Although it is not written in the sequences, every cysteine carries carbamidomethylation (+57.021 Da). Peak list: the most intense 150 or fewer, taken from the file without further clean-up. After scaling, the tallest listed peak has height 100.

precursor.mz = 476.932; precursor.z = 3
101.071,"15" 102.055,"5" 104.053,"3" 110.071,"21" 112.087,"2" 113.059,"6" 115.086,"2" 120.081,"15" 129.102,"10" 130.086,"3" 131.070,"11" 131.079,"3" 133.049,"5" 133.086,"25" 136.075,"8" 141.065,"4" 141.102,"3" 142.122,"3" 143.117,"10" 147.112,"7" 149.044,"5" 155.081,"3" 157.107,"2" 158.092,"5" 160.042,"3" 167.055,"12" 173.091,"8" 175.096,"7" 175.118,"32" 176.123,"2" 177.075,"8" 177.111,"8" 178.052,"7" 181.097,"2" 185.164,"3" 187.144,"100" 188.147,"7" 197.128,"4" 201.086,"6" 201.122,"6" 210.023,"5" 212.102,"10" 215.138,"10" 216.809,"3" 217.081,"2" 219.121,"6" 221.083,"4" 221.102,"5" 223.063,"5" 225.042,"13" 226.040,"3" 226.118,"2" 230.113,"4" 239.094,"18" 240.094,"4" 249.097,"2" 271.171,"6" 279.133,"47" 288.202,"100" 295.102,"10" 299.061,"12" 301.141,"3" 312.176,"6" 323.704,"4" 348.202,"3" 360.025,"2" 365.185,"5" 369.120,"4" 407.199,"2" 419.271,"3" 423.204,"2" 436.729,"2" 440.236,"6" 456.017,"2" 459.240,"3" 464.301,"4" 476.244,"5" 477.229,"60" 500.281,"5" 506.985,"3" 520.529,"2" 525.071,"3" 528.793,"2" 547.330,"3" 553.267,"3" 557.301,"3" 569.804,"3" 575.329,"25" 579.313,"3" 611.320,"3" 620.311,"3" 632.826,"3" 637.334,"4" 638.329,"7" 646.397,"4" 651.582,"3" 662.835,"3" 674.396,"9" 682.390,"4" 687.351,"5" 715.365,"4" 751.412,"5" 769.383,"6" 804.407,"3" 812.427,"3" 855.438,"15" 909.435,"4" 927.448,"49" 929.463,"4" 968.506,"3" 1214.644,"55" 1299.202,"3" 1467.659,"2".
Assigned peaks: y1 = 175.12, y2 = 288.20, y4 = 500.28, y7++ = 436.73, y9++ = 528.79, y10++ = 579.31, y11 = 1214.64, b2 = 215.14, y1-H2O = 157.11, y1-NH3 = 158.09, y8-NH3 = 968.51, b2-H2O = 197.13, a2 = 187.14, internal GTA-H2O = 212.10, internal GTA = 230.11, imm. E = 102.06, imm. R-NH3 = 112.09, y1 isotope = 176.12, a2 isotope = 188.15
Candidate sequences: {"TLGTAISERPDLR": "strong, 90%"}
Elemental formula: C60H105N19O21 | Theoretical neutral mass: 1427.7732 Da | Matched intensity: 34% | Bond coverage: 7 of 12 | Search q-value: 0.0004 | Observed mass: 1427.774 Da | Residues whose order the peaks leave open: T1-L2, A5-I6, S7-R9, P10-D11

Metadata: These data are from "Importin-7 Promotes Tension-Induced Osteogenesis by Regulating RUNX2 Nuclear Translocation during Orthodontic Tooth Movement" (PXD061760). In terms of species, the sample is from Rattus norvegicus. Conditions of this sample: material: bone marrow mesenchymal stem cells (lysate); pull-down: anti-IPO7 antibody; extract: immunoprecipitate. Enzymatic digestion was performed using trypsin. Instrument: Q Exactive. Note that fragments of known charge are reported as if singly charged.